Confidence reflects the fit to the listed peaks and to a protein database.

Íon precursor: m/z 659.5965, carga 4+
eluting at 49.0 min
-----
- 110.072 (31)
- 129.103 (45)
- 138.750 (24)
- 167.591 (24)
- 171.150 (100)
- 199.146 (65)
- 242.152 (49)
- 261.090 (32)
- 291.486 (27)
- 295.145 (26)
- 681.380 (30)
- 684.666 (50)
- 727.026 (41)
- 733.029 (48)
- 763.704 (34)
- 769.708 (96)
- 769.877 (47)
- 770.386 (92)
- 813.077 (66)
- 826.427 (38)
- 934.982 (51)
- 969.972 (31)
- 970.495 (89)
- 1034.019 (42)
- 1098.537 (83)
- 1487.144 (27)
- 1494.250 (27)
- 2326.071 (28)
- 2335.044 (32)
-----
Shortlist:
- VVLQEQASELEKTAEELFERMR (0.90)
Modifications: none | Monoisotopic mass: 2634.3323 Da | Mass error: +9.3 ppm | Share of listed intensity explained: 34% | Cleavages seen: 6 of 21 | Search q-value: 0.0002 | Precursor neutral mass: 2634.357 Da | Order not fixed by the main ion series: L3-Q4, A7-E9, E11-R22
Identified fragments: 171.15 (a2) | 1098.54 (y18++) | 813.08 (y20+++) | 199.15 (b2) | 769.88 (y12++) | 1034.02 (y17++) | 826.43 (y13++) | 969.97 (y16++)

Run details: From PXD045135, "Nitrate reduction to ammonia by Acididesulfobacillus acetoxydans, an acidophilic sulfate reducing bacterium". Origin (species): Acididesulfobacillus acetoxydans. The sample: strain: DSM 29876; material: cells; medium: anoxic basal medium with glycerol and yeast extract; time: mid-exponential phase; treatment: nitrate as electron acceptor (20 mM nitrate). The digesting enzyme was trypsin. Fragmentation by HCD; spectra measured on Orbitrap Exploris 480.